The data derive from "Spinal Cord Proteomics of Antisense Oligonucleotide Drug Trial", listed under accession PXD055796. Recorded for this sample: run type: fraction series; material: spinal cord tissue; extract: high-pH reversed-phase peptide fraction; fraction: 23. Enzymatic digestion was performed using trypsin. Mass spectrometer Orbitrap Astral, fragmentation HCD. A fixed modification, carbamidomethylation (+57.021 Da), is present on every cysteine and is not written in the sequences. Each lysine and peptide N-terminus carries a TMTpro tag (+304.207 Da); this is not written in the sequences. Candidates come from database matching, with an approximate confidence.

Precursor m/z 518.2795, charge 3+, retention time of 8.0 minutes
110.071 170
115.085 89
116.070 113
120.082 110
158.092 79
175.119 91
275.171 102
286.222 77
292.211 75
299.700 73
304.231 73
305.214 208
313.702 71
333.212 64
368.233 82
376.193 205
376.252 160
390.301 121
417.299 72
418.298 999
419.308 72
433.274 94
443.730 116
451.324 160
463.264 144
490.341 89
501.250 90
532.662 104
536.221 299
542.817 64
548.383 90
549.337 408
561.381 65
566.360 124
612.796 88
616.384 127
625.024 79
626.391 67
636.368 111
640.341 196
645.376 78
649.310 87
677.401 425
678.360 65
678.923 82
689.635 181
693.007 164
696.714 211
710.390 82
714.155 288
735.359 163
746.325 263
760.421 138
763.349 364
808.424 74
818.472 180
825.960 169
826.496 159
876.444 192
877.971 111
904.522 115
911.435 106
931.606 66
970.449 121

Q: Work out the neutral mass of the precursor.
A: The neutral mass is 1551.817 Da, from (m/z − 1.00728) × 3.

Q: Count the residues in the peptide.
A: Residues: 10.

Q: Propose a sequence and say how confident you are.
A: LMQLNLCSNR, 0.99

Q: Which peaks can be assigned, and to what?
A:
  418.298 b1
  677.401 b3
  549.337 b2
  763.349 y6
  536.221 y4
  746.325 y6-NH3
  305.214 intact tag
  376.193 y3
  390.301 a1
  904.522 b5
  175.119 y1
  501.250 int. LNLC
  649.310 y5
  158.092 y1-NH3

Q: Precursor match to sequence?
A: The calculated value is m/z 518.2801, and the resulting error is -1.2 ppm.

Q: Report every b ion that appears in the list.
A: b1, b2, b3 and b5.

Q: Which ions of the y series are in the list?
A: y1, y3, y4, y5 and y6.